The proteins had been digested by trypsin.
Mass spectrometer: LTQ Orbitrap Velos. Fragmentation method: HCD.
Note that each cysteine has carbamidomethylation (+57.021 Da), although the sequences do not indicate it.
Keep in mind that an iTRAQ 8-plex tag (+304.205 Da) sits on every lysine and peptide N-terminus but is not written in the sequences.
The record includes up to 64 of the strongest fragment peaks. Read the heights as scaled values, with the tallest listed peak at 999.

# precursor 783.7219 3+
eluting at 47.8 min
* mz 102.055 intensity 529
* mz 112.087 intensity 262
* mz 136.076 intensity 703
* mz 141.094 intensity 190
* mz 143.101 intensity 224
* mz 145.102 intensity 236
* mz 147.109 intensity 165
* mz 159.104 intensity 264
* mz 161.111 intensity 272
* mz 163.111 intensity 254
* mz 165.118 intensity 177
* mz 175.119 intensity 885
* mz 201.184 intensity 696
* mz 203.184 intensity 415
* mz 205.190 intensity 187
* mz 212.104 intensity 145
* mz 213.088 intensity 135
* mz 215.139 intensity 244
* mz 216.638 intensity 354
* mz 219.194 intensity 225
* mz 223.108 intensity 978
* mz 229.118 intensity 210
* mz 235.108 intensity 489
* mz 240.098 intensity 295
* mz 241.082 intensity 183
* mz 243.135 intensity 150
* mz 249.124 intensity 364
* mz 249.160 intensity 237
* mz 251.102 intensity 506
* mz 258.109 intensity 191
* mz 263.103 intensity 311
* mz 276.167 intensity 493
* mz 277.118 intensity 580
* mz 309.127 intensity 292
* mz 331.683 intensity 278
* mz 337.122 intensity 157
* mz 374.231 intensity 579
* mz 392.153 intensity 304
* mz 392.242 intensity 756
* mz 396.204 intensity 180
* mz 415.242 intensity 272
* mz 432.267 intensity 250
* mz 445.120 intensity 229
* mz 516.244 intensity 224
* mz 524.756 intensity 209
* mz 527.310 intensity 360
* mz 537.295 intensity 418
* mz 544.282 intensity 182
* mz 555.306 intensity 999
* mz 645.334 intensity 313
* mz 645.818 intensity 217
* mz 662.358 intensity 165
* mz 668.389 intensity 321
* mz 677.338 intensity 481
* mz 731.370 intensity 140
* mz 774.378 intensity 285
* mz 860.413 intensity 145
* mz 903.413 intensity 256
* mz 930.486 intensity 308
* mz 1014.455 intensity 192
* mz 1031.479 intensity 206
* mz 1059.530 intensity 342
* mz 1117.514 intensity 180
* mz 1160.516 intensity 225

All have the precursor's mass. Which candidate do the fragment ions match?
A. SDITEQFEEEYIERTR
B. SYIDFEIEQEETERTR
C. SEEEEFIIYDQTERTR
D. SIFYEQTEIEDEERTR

B
How many b and y ions does each candidate match? 5 for A, 14 for B, 7 for C and 5 for D.

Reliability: firm, 99%
Peak annotations: 102.055 is imm. E; 112.087 is imm. R-NH3; 136.076 is imm. Y; 175.119 is y1; 215.139 is int. EI-CO; 216.638 is y3(2+); 229.118 is int. ID; 235.108 is int. DF-CO; 240.098 is int. EQ-H2O; 243.135 is int. EI; 249.124 is int. FE-CO; 258.109 is int. EQ; 263.103 is int. DF; 276.167 is y2; 277.118 is int. FE; 331.683 is y5(2+); 392.242 is b1; 396.204 is y6(2+); 415.242 is y3-NH3; 432.267 is y3; 516.244 is y8-NH3(2+); 524.756 is y8(2+); 527.310 is a2; 537.295 is b2-H2O; 544.282 is y4-NH3; 555.306 is b2; 645.334 is y5-NH3; 645.818 is y10(2+); 662.358 is y5; 668.389 is b3; 774.378 is y6-NH3; 903.413 is y7-NH3; 930.486 is b5; 1031.479 is y8-NH3; 1059.530 is b6; 1160.516 is y9-NH3